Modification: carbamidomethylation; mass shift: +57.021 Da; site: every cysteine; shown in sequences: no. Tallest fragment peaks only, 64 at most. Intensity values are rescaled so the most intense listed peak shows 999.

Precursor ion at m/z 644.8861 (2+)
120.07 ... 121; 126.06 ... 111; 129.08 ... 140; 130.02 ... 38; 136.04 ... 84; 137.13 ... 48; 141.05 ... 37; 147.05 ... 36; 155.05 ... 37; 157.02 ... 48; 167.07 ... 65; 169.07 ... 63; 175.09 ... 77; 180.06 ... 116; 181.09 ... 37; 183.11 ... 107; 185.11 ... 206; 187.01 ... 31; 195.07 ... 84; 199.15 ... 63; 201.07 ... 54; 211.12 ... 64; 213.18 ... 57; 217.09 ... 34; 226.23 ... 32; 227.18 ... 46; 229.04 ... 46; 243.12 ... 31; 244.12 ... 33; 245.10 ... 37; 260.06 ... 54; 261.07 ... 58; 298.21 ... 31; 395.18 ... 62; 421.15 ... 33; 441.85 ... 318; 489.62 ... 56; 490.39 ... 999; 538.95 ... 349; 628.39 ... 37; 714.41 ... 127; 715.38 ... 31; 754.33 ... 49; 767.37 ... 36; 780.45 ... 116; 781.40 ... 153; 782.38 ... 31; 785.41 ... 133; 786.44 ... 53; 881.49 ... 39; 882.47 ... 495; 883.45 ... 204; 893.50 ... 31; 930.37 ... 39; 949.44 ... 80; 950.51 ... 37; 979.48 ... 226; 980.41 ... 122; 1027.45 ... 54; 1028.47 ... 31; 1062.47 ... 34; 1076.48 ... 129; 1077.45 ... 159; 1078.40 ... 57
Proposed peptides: {"VLPPPAGYVPIR(+10.01)": "99%"}
Chemical formula: C56[13C]6H99N11[15N]4O14 | Error: -0.2 ppm | Backbone bonds with an ion: 7 of 11
Fragment matches:
298.21 y2
395.18 y3
714.41 y6
785.41 y7
882.47 y8
441.85 y8++
979.48 y9
490.39 y9++
1076.48 y10
538.95 y10++
213.18 b2
167.07 y1-H2O
195.07 b2-H2O
185.11 y1 or a2
136.04 imm. Y
715.38 y6 isotope
786.44 y7 isotope
883.45 y8 isotope
980.41 y9 isotope

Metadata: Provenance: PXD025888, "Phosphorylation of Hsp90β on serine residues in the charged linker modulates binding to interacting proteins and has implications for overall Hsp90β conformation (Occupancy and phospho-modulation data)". Sample from Homo sapiens. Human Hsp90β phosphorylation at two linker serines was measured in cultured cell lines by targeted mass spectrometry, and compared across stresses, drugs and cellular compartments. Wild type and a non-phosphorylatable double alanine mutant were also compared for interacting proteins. Acquired on Orbitrap Fusion. Fragment tolerance: 0.5 m/z.